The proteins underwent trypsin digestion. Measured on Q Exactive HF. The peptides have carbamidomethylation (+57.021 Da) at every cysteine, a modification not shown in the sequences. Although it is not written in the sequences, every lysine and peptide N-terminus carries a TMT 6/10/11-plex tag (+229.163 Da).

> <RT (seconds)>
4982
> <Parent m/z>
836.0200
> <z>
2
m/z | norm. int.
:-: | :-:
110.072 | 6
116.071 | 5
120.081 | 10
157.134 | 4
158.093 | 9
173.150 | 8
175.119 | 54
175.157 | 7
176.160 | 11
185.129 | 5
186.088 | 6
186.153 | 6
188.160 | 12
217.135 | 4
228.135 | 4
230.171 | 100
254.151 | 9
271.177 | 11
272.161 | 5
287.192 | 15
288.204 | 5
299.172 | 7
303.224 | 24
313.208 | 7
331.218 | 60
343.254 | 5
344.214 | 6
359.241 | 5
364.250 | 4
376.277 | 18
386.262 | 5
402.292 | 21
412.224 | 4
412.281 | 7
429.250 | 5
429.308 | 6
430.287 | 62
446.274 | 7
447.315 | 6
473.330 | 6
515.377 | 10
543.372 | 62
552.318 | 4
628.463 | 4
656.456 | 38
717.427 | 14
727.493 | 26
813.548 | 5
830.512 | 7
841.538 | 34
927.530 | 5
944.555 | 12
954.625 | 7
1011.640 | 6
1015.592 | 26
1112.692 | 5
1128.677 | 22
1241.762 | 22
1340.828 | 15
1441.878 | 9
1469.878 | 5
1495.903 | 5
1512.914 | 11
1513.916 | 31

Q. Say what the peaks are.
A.
- 175.12: y1 +R
- 288.20: y2 +I
- 359.24: y3 +A
- 446.27: y4 +S
- 717.43: y7 +GTI
- 830.51: y8 +I
- 944.56: y9 +N
- 1015.59: y10 +A
- 1128.68: y11 +L
- 1241.76: y12 +L
- 1340.83: y13 +V
- 331.22: b1 +T
- 430.29: b2 +V
- 543.37: b3 +L
- 656.46: b4 +L
- 727.49: b5 +A
- 841.54: b6 +N
- 954.63: b7 +I
- 1011.64: b8 +G
- 1112.69: b9 +T
- 158.09: y1-17
- 271.18: y2-17
- 429.25: y4-17
- 927.53: y9-17
- 412.28: b2-18
- 303.22: a1
- 402.29: a2
- 515.38: a3
- 628.46: a4
- 813.55: a6
- 157.13: LA-28 internal
- 185.13: LA internal
- 186.09: AN internal
- 228.14: NI internal
- 254.15: IGT-18 internal
- 272.16: IGT internal
- 299.17: LAN internal
- 230.17: cleaved tag

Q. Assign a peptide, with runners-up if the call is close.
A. {"TVLLANIGTISAIR": "probable, 90%"}